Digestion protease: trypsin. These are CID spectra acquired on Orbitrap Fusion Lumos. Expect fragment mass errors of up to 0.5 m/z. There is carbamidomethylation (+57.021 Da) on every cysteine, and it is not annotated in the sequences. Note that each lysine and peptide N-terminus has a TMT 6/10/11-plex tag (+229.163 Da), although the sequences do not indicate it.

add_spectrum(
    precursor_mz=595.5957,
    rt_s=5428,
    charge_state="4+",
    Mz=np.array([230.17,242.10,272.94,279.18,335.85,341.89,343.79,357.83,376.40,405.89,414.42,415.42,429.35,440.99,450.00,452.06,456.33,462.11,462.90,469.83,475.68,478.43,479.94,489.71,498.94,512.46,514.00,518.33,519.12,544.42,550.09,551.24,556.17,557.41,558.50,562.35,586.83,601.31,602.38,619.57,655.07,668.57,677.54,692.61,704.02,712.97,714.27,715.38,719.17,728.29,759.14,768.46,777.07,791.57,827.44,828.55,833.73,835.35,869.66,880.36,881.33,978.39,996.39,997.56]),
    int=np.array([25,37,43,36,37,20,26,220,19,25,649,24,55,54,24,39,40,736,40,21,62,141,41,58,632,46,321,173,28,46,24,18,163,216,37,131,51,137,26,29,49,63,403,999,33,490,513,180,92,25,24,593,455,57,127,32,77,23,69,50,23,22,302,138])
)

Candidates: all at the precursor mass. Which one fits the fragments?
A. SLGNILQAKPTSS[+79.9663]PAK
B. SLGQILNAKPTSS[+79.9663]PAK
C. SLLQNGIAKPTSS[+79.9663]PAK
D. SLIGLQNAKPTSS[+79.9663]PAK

SLGNILQAKPTSS[+79.9663]PAK, option A. Totals of matched b and y ions: 20 for A, 16 for B, 13 for C and 16 for D.

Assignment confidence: 85%
Runners-up: SLGNILQAKPTS[+79.9663]SPAK, probability 10%
Peak annotations, assuming the first: 357.83 b5^2+ | 414.42 b6^2+ | 478.43 b7^2+ | 498.94 y7^2+ | 514.00 b8^2+ | 518.33 y10^3+ | 544.42 y3 | 556.17 y11^3+ | 601.31 b4 | 602.38 b4 isotope | 677.54 y8^2+ | 692.61 b9^2+ | 712.97 y9^2+ | 714.27 b5 | 715.38 b5 isotope | 777.07 y10^2+ | 791.57 b11^2+ | 827.44 b6 | 828.55 b6 isotope | 869.66 b13-H3PO4^2+ | 978.39 y7-H2O | 996.39 y7 | 997.56 y7 isotope